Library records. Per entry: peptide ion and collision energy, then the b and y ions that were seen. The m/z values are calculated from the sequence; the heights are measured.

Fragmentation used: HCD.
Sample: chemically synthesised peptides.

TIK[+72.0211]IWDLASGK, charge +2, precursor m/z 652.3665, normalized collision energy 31
[147.113,55] y1
[204.134,14] y2
[215.139,82] b2
[291.166,51] y3
[362.203,24] y4
[415.255,72] b3
[475.287,24] y5
[528.339,13] b4
[590.314,31] y6
[776.394,79] y7
[829.445,3] b6
[889.478,95] y8
[1089.594,100] y9

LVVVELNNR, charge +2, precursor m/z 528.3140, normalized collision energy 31
[175.119,100] y1
[213.160,60] b2
[289.162,3] y2
[312.228,8] b3
[403.205,3] y3
[411.297,6] b4
[422.238,6] y7 2+
[516.289,4] y4
[540.339,1] b5
[645.331,20] y5
[744.400,27] y6
[843.468,25] y7

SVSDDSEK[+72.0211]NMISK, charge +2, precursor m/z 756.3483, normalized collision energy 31
[147.113,100] y1
[187.108,92] b2
[234.145,64] y2
[274.140,12] b3
[347.229,17] y3
[389.167,11] b4
[461.239,11] y7 2+
[478.269,12] y4
[592.312,25] y5
[619.782,2] y10 2+
[792.428,19] y6
[921.471,16] y7
[1008.503,56] y8
[1123.530,21] y9
[1165.468,5] b10
[1238.557,12] y10
[1325.589,56] y11

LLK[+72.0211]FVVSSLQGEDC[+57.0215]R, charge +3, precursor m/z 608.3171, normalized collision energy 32
[175.119,100] y1
[227.175,31] b2
[337.218,5] b5 2+
[386.752,32] b6 2+
[427.292,29] b3
[430.268,11] b7 2+
[530.326,1] b9 2+
[574.360,37] b4
[636.241,32] y5
[673.428,84] b5
[772.497,21] b6
[798.888,36] y13 2+
[824.916,5] b14 2+
[859.529,4] b7
[946.561,7] b8
[1059.645,7] b9